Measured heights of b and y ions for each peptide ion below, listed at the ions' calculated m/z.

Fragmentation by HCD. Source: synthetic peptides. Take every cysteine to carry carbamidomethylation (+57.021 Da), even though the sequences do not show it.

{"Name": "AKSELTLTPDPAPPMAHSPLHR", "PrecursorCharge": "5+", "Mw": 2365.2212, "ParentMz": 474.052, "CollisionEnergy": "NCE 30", "x": [175.119, 200.139, 373.706, 381.534, 409.225, 422.742, 437.564, 474.745, 522.315, 523.272, 529.298, 571.798, 607.317, 609.347, 630.346, 655.843, 713.356, 743.430, 746.406, 817.443, 844.477, 948.483, 1045.536, 1056.557, 1142.589], "relInt": [1010, 275, 508, 994, 592, 279, 306, 1888, 1482, 3345, 710, 10000, 499, 1355, 836, 1030, 203, 792, 807, 837, 610, 313, 646, 215, 229], "label": ["y1", "b2", "y6^2", "y10^3", "y7^2", "b8^2", "y12^3", "y8^2", "y4", "y9^2", "b5", "y10^2", "y11^2", "y5", "b6", "y12^2", "y13^2", "b7", "y6", "y7", "b8", "y8", "y9", "b10", "y10"]}

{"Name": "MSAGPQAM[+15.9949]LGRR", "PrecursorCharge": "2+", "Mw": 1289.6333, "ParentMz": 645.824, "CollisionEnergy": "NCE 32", "x": [175.119, 219.080, 290.117, 347.138, 388.242, 472.758, 501.269, 536.788, 558.768, 580.304, 643.287, 903.406, 1116.529], "relInt": [10000, 2986, 911, 1436, 856, 2500, 2426, 2271, 529, 1534, 826, 919, 1786], "label": ["y1", "b2", "b3", "b4", "y3", "y8^2", "y9^2", "y10^2", "b11^2", "y11^2", "b7", "b9", "b11"]}

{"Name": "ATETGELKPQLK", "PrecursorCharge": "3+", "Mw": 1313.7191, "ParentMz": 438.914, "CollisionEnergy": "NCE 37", "x": [147.113, 173.092, 260.197, 388.255, 456.779, 485.308, 507.303, 571.824, 613.403, 726.487, 855.530, 912.551, 1013.599], "relInt": [3318, 1703, 2062, 520, 1520, 10000, 1598, 339, 2418, 1503, 358, 1230, 795], "label": ["y1", "b2", "y2", "y3", "y8^2", "y4", "y9^2", "y10^2", "y5", "y6", "y7", "y8", "y9"]}

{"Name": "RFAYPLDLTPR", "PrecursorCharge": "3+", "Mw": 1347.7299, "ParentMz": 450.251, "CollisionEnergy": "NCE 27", "x": [136.589, 175.119, 187.113, 243.655, 269.642, 272.172, 301.169, 304.177, 318.169, 373.219, 374.711, 375.214, 406.237, 432.224, 486.303, 487.769, 488.766, 538.277, 539.290, 601.330, 635.330, 714.414, 748.414, 811.467, 863.441, 976.525], "relInt": [14, 236, 21, 52, 175, 739, 17, 46, 612, 1183, 18, 1261, 565, 38, 2007, 18, 10, 10000, 2720, 5840, 47, 939, 280, 289, 743, 33], "label": ["y2^2", "y1", "y3^2", "y4^2", "b4^2", "y2", "y5^2", "b2", "b5^2", "y3", "b6^2", "b3", "y7^2", "b7^2", "y4", "y8^2", "b8^2", "b4", "b9^2", "y5", "b5", "y6", "b6", "y7", "b7", "b8"]}

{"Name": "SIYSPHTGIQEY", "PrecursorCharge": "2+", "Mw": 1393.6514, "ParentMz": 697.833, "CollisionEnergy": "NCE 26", "x": [182.081, 201.123, 311.124, 364.187, 439.182, 451.219, 472.727, 542.775, 597.775, 607.296, 654.317, 685.330, 710.336, 786.378, 843.400, 847.394, 944.447, 956.484, 1031.479, 1084.542, 1194.543, 1213.585], "relInt": [3232, 6763, 1178, 1882, 634, 715, 343, 306, 3076, 1171, 119, 472, 444, 432, 469, 2102, 5264, 2423, 4390, 4602, 10000, 2122], "label": ["y1", "b2", "y2", "b3", "y3", "b4", "y8^2", "b10^2", "y10^2", "b11^2", "y11^2", "b6", "y6", "b7", "b8", "y7", "y8", "b9", "y9", "b10", "y10", "b11"]}